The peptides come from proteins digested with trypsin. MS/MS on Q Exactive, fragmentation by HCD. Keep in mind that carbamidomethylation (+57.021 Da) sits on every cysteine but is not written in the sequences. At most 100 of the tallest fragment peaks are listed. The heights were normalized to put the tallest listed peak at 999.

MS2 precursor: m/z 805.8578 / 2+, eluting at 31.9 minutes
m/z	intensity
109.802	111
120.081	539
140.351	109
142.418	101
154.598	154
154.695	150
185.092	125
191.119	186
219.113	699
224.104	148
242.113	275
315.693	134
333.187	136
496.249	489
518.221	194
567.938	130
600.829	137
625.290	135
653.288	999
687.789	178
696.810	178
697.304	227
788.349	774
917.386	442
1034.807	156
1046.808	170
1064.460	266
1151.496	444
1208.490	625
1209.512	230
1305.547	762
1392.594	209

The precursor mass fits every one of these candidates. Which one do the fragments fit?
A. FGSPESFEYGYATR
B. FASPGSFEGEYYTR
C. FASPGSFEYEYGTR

Best fit: C

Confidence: 99%
Marked peaks: [(120.081, "immonium F"), (185.092, "internal SP"), (191.119, "a2"), (219.113, "b2"), (242.113, "internal SPG"), (333.187, "y3"), (496.249, "y4"), (518.221, "internal PGSFE"), (625.290, "y5"), (653.288, "y11++"), (687.789, "y12-H2O++"), (696.810, "y12++"), (788.349, "y6"), (917.386, "y7"), (1064.460, "y8"), (1151.496, "y9"), (1392.594, "y12")]